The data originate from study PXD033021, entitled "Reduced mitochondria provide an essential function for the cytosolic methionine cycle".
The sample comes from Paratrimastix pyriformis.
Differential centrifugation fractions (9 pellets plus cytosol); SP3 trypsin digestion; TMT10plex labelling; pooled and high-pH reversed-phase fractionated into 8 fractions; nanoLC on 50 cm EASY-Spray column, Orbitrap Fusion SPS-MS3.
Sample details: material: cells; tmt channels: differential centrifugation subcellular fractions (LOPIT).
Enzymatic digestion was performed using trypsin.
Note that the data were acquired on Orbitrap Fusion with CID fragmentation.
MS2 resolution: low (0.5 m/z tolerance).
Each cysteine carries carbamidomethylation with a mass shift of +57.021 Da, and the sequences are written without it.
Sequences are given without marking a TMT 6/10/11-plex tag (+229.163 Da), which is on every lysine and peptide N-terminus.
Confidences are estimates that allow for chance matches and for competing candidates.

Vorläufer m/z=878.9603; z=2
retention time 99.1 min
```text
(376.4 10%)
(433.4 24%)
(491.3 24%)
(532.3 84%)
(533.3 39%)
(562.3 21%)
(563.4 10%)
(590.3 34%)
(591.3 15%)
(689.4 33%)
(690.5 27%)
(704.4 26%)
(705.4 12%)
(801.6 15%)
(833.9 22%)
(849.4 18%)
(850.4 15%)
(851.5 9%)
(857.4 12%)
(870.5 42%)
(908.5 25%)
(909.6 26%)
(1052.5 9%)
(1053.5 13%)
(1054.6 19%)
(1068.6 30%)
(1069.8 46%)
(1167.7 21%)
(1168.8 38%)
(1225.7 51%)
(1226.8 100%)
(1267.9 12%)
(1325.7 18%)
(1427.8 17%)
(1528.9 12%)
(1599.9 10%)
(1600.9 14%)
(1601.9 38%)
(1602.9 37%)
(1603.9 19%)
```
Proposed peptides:
- TCVVCGFGDVGK: 99%
Modified residues: only the fixed ones | Matched intensity: 46% | Bonds covered: 8 of 11 | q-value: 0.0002
Peak annotations: y(1) (376.4), y(2) (433.4), b(2) (491.3), y(3) (532.3), y(3) 13C (533.3), a(3) (562.3), b(3) (590.3), b(3) 13C (591.3), b(4) (689.4), y(5) (704.4), y(5) 13C (705.4), b(5) (849.4), y(7) (908.5), b(7) (1053.5), y(8) (1068.6), y(9) (1167.7), b(9) (1225.7)